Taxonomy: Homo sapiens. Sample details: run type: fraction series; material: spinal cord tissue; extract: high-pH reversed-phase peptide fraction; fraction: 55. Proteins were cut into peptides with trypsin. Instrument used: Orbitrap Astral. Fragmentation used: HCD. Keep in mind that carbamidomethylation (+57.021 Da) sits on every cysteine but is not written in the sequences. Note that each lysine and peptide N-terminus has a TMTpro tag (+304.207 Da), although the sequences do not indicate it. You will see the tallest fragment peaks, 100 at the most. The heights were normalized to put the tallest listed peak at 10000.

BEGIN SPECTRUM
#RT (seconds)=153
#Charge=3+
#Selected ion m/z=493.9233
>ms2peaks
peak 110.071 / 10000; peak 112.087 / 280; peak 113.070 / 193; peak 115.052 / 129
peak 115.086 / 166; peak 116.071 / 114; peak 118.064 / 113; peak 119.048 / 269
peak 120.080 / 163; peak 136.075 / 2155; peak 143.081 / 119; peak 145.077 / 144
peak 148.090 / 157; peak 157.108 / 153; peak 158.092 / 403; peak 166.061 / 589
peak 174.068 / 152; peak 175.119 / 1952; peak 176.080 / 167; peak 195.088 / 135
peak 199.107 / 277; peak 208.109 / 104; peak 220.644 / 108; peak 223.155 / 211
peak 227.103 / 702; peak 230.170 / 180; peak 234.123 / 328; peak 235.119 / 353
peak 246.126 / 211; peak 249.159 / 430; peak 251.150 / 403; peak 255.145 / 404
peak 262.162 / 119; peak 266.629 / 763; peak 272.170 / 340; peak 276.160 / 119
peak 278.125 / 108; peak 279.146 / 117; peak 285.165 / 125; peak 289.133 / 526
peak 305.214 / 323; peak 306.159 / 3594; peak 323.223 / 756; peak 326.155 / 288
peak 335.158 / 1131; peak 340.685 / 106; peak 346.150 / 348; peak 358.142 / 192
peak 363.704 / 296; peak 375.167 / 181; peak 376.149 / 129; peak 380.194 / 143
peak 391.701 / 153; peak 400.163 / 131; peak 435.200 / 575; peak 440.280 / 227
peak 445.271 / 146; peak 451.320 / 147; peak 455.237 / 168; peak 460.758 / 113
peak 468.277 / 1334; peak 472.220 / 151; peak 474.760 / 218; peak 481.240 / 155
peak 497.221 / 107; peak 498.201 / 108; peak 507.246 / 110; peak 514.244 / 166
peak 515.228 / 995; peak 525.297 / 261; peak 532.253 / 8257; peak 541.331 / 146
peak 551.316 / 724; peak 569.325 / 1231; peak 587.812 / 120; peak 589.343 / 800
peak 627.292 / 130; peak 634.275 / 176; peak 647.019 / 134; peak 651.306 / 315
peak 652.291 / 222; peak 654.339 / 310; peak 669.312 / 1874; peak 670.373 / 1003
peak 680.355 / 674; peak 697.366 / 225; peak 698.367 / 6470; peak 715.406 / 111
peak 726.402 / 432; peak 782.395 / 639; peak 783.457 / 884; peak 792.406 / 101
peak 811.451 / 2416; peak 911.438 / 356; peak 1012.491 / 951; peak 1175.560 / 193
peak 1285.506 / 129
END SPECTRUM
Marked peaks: 175.119: y1 +R | 306.159: y2 +M | 435.200: y3 +E | 532.253: y4 +P | 266.629: y4++ | 669.312: y5 +H | 335.158: y5++ | 782.395: y6 +I | 391.701: y6++ | 911.438: y7 +E | 1012.491: y8 +T | 468.277: b1 +Y | 569.325: b2 +T | 698.367: b3 +E | 811.451: b4 +I | 474.760: b5++ +H | 587.812: b7++ +PE | 157.108: y1-H2O | 158.092: y1-NH3 | 289.133: y2-NH3 | 514.244: y4-H2O | 515.228: y4-NH3 | 651.306: y5-H2O | 652.291: y5-NH3 | 326.155: y5-H2O++ | 551.316: b2-H2O | 680.355: b3-H2O | 440.280: a1 | 541.331: a2 | 670.373: a3 | 783.457: a4 | 199.107: internal-PE-CO | 223.155: internal-IH-CO | 227.103: internal-PE | 235.119: internal-HP | 251.150: internal-IH | 358.142: internal-PEM | 380.194: internal-EIH | 481.240: internal-TEIH | 110.071: immonium H | 112.087: immonium R-NH3 | 136.075: immonium Y | 305.214: whole tag
Top candidate: YTEIHPEMR
P(correct): 0.99
Other candidates: none
Modified residues: only the fixed ones
Elemental formula: C59[13C]7H103N15[15N]2O19S
Theoretical neutral mass: 1478.7512 Da
Precursor error: -2.1 ppm
Bonds covered: 8 of 8
Protein match: ADP-ribosyl cyclase/cyclic ADP-ribose hydrolase 1 (CD38, P28907)
Location: 70-78
Organism: Homo sapiens
Order not shown by the fragments: none